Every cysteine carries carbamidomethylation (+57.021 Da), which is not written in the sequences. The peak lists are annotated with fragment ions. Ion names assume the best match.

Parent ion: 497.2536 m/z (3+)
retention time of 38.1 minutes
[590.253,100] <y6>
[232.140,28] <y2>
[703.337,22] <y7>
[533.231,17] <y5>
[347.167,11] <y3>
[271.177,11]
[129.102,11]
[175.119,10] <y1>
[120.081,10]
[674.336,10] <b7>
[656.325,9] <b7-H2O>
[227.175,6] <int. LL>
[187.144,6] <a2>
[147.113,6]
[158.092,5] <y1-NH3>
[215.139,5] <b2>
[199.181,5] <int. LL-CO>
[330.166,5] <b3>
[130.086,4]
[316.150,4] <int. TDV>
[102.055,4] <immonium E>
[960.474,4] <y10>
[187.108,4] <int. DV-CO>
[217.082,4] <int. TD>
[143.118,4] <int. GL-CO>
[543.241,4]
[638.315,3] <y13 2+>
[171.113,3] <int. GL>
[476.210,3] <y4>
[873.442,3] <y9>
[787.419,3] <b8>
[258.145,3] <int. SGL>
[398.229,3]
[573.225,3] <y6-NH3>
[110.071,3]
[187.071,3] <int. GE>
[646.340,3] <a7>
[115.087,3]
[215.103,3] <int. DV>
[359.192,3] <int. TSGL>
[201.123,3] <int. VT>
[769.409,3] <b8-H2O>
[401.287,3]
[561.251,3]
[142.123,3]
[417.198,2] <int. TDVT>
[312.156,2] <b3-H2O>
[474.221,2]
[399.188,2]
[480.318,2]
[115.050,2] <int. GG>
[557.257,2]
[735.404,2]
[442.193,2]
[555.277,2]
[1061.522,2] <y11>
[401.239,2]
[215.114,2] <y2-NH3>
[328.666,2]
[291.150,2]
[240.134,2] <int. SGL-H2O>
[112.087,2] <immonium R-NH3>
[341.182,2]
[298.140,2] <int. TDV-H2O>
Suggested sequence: ITDVTSGLLGGEDGR
Confidence in the match: firm, 99%
Modifications: none
Molecular formula: C61H104N18O25
Theoretical neutral mass: 1488.7420 Da
Mass error: -2.0 ppm
Explained intensity: 78%
Bond coverage: 13 of 14
Organism: Mus musculus
Order not fixed by the main ion series: I1-T2

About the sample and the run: The sample comes from Mus musculus. Conditions of this sample: material: blood plasma. The enzyme used for digestion was trypsin. Tandem mass spectra were obtained by HCD.